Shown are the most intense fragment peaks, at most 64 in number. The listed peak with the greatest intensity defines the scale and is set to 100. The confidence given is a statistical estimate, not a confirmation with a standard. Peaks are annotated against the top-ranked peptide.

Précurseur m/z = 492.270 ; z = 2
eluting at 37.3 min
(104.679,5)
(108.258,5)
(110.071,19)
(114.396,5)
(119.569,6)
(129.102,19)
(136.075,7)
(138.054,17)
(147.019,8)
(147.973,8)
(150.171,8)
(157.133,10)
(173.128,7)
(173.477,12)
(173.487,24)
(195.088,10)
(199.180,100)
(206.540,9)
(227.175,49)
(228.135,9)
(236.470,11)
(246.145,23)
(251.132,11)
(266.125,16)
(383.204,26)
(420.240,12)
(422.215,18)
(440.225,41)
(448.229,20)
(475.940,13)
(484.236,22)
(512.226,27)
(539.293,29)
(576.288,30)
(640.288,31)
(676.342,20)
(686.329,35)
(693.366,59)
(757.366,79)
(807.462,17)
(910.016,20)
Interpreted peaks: 246.145 y2, 383.204 y3, 440.225 y4, 539.293 y5, 686.329 y6, 757.366 y7, 227.175 b2, 228.135 y2-H2O, 422.215 y4-H2O, 693.366 y7-CH4SO, 199.180 a2, 195.088 internal-GH, 266.125 internal-HQ, 110.071 immonium H
Possible peptides: {"LLAM(+15.99)VGHQV": "confident, 99%"}
Theoretical neutral mass: 982.5270 Da; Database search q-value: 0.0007; Protein match: Gem-associated protein 7 (GEMIN7, Q9H840); Residues: 70-78; Organism: Homo sapiens; Measured neutral mass: 982.525 Da; Stretches of unproven order: Q8-V9

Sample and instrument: The specimen is from Homo sapiens. Sample conditions: run type: fraction series; strain: SK-N-MC expressing HLA-A*02:01; material: cells; health: Ewing sarcoma; treatment: untreated; extract: HLA class I peptides (bb7.2 immunoprecipitation); fraction: 9. Note that the peptides were measured with no protease digestion. Analysis was carried out on Orbitrap Fusion.